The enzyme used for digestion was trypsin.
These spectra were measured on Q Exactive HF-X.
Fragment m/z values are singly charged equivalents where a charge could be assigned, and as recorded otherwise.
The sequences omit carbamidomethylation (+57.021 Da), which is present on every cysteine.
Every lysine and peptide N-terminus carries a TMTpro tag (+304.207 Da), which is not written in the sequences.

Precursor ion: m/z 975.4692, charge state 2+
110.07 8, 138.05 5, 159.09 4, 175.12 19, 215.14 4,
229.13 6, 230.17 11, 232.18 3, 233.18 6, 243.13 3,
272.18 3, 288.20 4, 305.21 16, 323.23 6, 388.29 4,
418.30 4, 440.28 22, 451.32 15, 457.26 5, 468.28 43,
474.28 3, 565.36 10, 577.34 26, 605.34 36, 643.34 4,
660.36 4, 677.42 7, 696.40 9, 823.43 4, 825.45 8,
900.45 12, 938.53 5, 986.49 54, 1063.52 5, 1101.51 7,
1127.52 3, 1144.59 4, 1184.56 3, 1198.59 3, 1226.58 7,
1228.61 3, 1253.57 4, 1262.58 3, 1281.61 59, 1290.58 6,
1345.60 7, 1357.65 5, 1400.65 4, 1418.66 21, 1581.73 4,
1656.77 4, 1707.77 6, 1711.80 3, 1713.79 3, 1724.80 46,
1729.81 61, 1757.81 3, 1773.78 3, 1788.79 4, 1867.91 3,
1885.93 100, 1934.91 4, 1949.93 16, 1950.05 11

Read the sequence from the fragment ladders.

The precursor's neutral mass is 1948.924 Da, given m/z 975.4692 and charge 2+.

Starting from water plus a proton (19.018), the y series reads from the C-terminus:
y1 175.12: +156.10 = R
y2 288.20: +113.08 = L/I
y3 474.28: +186.08 = W
y4 660.36: +186.08 = W
y5 823.43: +163.07 = Y
y6 986.49: +163.06 = Y
y7 1101.51: +115.02 = D
y9 1345.60: +244.09 = a gap (could be M(+15.99) + P, in either order)
Beyond the last y ion, up to the whole peptide (MH+): 604.33 = a gap (could be H + Y, or N + W, after taking off the terminal +304.21, in either order)

The b ions, taken from the N-terminus, build up from a proton (1.007):
b1 468.28: +467.27 = Y with the terminal +304.21
b2 605.34: +137.06 = H
b? 1127.52: +522.18 = unidentified residues
b? 1290.58: +163.06 = Y

The steps fix YH<gap 244.09>DYYWWLR, where a mass stands for residues that they leave open. Any L could be I.

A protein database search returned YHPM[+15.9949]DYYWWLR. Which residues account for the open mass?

PM[+15.9949] weighs 244.088, for the gap of 244.09.
Peptide mass: 1948.926 Da (calculated).

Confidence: very high, 99%
Peak annotations: 110.07 (imm(H)), 159.09 (imm(W)), 175.12 (y1), 288.20 (y2), 305.21 (intact tag), 440.28 (a1), 457.26 (y3-17), 468.28 (b1), 474.28 (y3), 577.34 (a2), 605.34 (b2), 643.34 (y4-17), 660.36 (y4), 823.43 (y5), 900.45 (b5-64), 986.49 (y6), 1063.52 (b6-64), 1101.51 (y7), 1127.52 (b6), 1184.56 (y8-64), 1226.58 (b7-64), 1262.58 (a7), 1281.61 (y9-64), 1290.58 (b7), 1345.60 (y9), 1418.66 (y10-64), 1757.81 (b10-18), 1949.93 (p)